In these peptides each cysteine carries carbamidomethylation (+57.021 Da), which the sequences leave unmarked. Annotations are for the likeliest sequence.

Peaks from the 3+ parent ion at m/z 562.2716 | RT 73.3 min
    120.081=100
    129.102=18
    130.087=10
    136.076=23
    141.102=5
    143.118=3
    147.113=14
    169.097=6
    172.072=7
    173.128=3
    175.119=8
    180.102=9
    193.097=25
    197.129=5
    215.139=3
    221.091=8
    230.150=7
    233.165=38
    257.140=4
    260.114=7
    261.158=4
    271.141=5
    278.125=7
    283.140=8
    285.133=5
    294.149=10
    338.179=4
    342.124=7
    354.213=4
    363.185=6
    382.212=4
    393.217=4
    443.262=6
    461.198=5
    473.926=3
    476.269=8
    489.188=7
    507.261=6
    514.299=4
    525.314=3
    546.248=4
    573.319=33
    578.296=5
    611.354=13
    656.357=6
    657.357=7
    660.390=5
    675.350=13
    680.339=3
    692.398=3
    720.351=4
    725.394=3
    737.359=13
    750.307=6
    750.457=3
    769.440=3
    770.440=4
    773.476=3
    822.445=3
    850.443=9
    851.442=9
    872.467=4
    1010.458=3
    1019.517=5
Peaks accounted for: imm. F = 120.081 | y1-H2O = 129.102 | y1-NH3 = 130.087 | y1 = 147.113 | y2-CH4SO = 230.150 | a2 = 233.165 | b2 = 261.158 | int(NPA) = 283.140 | y2 = 294.149 | y6++ = 338.179 | int(GM[Oxidation]H) = 342.124 | int(PANV) = 382.212 | y3 = 393.217 | y4-CH4SO = 443.262 | y4 = 507.261 | y5-CH4SO = 514.299 | int(HFFN) = 546.248 | y5 = 578.296 | y6-CH4SO = 611.354 | y6 = 675.350 | y7-CH4SO = 725.394 | y8-CH4SO = 872.467 | b8 = 1010.458
Top hit: FIGM[Oxidation]HFFNPANVM[Oxidation]K
Confidence: 0.98
Could also be: none close
Modifications: oxidation on M4 and oxidation on M13 | Precursor error: +1.7 ppm | Matched intensity: 50% | Cleavages seen: 7 of 13 | Order not fixed by the main ion series: F1-I2, G3-N8

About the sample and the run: The sample: organism: Clostridium kluyveri-dominated enrichment culture; material: cell pellet; medium: mineral medium. Proteins were digested with trypsin. Fragmentation was carried out by HCD, with Q Exactive as the instrument.